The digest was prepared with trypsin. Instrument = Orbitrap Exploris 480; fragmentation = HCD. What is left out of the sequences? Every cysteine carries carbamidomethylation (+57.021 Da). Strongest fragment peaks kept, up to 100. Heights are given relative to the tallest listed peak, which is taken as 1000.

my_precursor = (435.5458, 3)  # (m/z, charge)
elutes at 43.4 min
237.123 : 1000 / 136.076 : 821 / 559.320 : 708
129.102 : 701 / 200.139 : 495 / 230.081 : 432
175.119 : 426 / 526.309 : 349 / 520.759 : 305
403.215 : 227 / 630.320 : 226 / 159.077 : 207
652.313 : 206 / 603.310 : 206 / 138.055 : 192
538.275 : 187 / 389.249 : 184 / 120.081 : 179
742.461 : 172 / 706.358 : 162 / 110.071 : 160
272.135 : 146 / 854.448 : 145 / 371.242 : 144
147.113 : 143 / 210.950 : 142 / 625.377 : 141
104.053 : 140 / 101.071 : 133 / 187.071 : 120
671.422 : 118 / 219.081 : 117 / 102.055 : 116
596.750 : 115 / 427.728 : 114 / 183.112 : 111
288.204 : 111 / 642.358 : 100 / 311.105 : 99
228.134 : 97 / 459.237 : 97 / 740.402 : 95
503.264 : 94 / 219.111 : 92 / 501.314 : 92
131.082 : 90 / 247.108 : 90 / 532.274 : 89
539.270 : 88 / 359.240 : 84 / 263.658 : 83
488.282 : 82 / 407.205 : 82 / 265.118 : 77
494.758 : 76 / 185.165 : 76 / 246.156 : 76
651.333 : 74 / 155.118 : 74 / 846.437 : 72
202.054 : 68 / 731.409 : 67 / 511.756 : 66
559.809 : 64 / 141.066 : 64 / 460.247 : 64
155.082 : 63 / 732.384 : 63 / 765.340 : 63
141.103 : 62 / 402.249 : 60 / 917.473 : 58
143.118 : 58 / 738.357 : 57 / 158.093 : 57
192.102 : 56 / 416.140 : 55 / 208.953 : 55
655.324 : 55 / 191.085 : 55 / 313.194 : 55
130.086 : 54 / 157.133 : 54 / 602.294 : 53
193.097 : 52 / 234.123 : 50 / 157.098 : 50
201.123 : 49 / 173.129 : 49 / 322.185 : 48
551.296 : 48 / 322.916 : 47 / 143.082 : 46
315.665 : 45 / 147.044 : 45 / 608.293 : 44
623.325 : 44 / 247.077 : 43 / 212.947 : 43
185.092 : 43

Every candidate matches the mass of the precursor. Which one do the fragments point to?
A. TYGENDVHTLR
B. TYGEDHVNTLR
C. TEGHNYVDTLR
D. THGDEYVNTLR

Option A: TYGENDVHTLR. How many b and y ions match? 13 for A, 8 for B, 4 for C and 4 for D.

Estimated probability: 0.99
Marked peaks:
237.12  a2
136.08  Y immonium
175.12  y1
526.31  y4
520.76  y9++
389.25  y3
110.07  H immonium
854.45  y7
371.24  y3-H2O
625.38  y5
102.06  E immonium
427.73  y7++
288.20  y2
740.40  y6
247.11  b2-H2O
263.66  y4++
265.12  b2
511.76  y9-H2O++
158.09  y1-NH3
416.14  int(GEND)
313.19  y5++
602.29  y10++
Likely interfering peptide: NLSAADKAELDR/3 at m/z 434.89, with b2 228.13, y4 532.27, y5 603.31, y6 731.41, y7 846.44, y8 917.47